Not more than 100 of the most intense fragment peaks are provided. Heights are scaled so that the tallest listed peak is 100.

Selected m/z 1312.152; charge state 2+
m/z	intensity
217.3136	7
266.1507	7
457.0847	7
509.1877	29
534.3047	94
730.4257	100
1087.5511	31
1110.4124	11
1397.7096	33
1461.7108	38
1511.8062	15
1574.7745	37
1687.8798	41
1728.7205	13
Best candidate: SYEELQWLLNM(ox)IQNDPVPYVR
ID confidence: 0.90
Theoretical neutral mass: 2622.2788 Da; Share of listed intensity explained: 79%; Cleavages seen: 6 of 20; Order not shown by the fragments: S1-E4, L5-W7, N10-I12, Q13-D15, P16-V17, P18-R21
Annotated peaks:
ion	m/z
b4	509.1877
y4	534.3047
y6	730.4257
y9	1087.5511
y12-CH4SO	1397.7096
y12	1461.7108
y14	1687.8798

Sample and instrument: Origin (species): Homo sapiens. Conditions of this sample: strain: U2OS; extract: His10-SUMO-2 conjugate purification (denaturing). The digesting enzyme was trypsin. MS/MS fragmentation: HCD.